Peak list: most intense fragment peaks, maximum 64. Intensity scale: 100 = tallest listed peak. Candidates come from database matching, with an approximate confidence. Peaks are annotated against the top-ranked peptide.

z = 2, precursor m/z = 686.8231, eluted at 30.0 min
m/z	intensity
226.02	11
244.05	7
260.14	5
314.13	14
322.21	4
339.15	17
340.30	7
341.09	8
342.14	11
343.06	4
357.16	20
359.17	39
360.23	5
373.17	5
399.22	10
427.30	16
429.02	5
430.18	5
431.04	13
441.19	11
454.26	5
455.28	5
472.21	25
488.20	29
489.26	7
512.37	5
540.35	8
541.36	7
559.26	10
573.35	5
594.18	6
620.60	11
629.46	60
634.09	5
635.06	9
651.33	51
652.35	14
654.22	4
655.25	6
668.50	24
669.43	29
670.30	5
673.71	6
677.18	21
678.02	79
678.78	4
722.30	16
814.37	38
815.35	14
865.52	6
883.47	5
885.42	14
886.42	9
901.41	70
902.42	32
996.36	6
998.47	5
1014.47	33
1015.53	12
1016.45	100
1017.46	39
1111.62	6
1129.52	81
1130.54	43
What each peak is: 226.02: b2-H2O | 339.15: b3-H2O | 342.14: y3-NH3 | 357.16: b3 | 359.17: y3 | 360.23: y3 isotope | 454.26: b4-H2O | 472.21: b4 | 488.20: y4 | 489.26: y4 isotope | 559.26: b5 | 629.46: y10^2+ | 651.33: y5 | 652.35: y5 isotope | 678.02: precursor-H2O^2+ | 722.30: b6 | 814.37: y6 | 815.35: y6 isotope | 883.47: y7-H2O | 885.42: b7 | 886.42: b7 isotope | 901.41: y7 | 902.42: y7 isotope | 996.36: b8-H2O | 998.47: y8-H2O | 1014.47: b8 | 1015.53: b8 isotope | 1016.45: y8 | 1017.46: y8 isotope | 1129.52: y9 | 1130.54: y9 isotope
Putative IDs:
  DKLDSYYEPSR: high, 99%
Formula: C60H89N15O22; Precursor mass error: +0.7 ppm; Cleavages seen: 8 of 10; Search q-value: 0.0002; Measured neutral mass: 1371.632 Da; Residues whose order the peaks leave open: P9-R11

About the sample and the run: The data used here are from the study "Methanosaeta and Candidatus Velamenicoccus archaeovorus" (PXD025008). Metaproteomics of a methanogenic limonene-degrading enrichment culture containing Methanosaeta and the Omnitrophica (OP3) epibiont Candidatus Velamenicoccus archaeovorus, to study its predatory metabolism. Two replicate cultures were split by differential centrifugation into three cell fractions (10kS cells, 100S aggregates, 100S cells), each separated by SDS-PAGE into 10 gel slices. Protease used: trypsin. The instrument was LTQ Orbitrap Velos, and the fragmentation method was CID. Low-resolution MS/MS; allow 0.5 m/z on fragment masses.